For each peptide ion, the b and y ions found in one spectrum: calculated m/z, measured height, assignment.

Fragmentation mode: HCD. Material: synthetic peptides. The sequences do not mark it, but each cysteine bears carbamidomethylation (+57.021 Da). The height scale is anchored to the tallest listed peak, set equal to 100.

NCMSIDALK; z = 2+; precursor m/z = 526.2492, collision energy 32
147.113 23 y1
260.197 16 y2
275.081 72 b2
331.234 27 y3
389.212 2 y7++
406.121 11 b3
446.261 34 y4
469.228 16 y8++
493.153 2 b4
559.345 20 y5
646.377 100 y6
777.417 82 y7
937.448 7 y8

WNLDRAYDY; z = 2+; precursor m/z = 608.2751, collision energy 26
182.081 52 y1
297.108 56 y2
301.130 38 b2
378.693 1 b6++
414.214 3 b3
458.214 2 y7++
460.171 4 y3
460.225 2 b7++
517.738 17 b8++
685.342 5 b5
687.310 8 y5
756.379 10 b6
802.337 42 y6
915.421 100 y7
919.442 34 b7
1029.464 61 y8
1034.469 32 b8

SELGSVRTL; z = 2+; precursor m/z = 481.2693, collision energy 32
132.102 12 y1
217.082 59 b2
233.150 1 y2
330.166 2 b3
373.232 2 y7++
387.187 2 b4
389.251 6 y3
488.319 7 y4
575.351 18 y5
632.373 100 y6
745.457 78 y7
874.499 1 y8

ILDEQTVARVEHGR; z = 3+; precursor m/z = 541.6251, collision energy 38
175.119 19 y1
227.175 8 b2
232.140 4 y2
342.202 2 b3
369.199 18 y3
377.209 1 y6++
412.728 3 y7++
462.262 5 y8++
498.242 3 y4
512.786 9 y9++
576.815 19 y10++
597.310 6 y5
641.337 46 y11++
698.850 100 y12++
753.411 2 y6
755.392 57 y13++

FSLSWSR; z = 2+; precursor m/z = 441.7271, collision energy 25
175.119 4 y1
235.108 40 b2
262.151 6 y2
324.677 7 y5++
348.192 1 b3
435.224 2 b4
448.230 25 y3
535.262 84 y4
648.346 100 y5
735.378 67 y6

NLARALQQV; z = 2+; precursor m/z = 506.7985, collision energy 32
118.086 11 y1
228.134 61 b2
246.145 13 y2
263.658 1 b5++
299.171 4 b3
320.200 2 b6++
374.203 1 y3
384.230 6 b7++
448.259 4 b8++
455.272 11 b4
526.310 14 b5
639.394 52 b6
714.426 11 y6
767.452 100 b7
785.463 70 y7
895.511 18 b8
898.547 3 y8

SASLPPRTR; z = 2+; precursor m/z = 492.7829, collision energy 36
159.076 38 b2
175.119 32 y1
246.108 83 b3
313.690 83 y5++
370.232 9 y6++
413.748 12 y7++
529.320 13 y4
626.373 100 y5
826.489 9 y7